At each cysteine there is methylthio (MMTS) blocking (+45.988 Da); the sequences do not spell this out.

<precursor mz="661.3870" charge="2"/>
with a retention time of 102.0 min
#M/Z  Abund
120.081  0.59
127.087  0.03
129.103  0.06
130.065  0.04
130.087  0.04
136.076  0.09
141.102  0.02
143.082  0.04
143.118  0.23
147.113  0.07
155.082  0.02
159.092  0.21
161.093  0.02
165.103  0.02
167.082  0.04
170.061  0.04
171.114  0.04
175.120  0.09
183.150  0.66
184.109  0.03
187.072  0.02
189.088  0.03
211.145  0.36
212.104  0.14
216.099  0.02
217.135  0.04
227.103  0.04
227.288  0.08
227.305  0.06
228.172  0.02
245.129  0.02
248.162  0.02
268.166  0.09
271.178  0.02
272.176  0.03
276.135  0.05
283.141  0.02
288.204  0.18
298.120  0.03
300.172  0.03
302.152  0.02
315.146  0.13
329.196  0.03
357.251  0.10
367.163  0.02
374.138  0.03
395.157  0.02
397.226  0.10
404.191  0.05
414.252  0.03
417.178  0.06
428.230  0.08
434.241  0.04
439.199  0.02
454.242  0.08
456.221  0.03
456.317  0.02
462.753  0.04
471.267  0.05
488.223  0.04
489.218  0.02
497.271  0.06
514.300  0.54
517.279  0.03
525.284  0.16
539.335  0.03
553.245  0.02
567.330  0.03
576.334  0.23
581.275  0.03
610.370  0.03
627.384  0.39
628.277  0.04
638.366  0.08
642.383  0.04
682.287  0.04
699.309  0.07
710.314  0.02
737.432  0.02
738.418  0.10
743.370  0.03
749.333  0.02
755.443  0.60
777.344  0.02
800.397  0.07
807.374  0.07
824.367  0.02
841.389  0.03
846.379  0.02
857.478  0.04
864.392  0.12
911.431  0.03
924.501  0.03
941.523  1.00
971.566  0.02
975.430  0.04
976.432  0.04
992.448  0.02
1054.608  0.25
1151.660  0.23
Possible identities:
1) GIPLWQIPEIR, 0.50
2) GIPLWQIPELR, 0.50
Measured neutral mass: 1320.759 Da
Annotated peaks (top candidate):
175.120,y1
288.204,y2
514.300,y4
627.384,y5
755.443,y6
941.523,y7
471.267,y7++
1054.608,y8
1151.660,y9
576.334,y9++
171.114,b2
268.166,b3
567.330,b5
271.178,y2-NH3
497.271,y4-NH3
737.432,y6-H2O
738.418,y6-NH3
924.501,y7-NH3
462.753,y7-NH3++
143.118,a2
539.335,a5
183.150,IP-CO internal
211.145,IP internal
227.103,PE internal
272.176,LW-CO internal
300.172,LW internal
315.146,WQ internal
397.226,PLW internal
428.230,LWQ internal
525.284,PLWQ internal
638.366,PLWQI internal
159.092,imm W

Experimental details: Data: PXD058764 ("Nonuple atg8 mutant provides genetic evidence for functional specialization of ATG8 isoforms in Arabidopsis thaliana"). Organism: Arabidopsis thaliana. The sample: strain: Col-0; material: seedlings, 7-day-old; extract: streptavidin pull-down of biotinylated proteins, on-bead trypsin digest. The proteins were cleaved with trypsin. Instrument and fragmentation method: Orbitrap Exploris 480, HCD.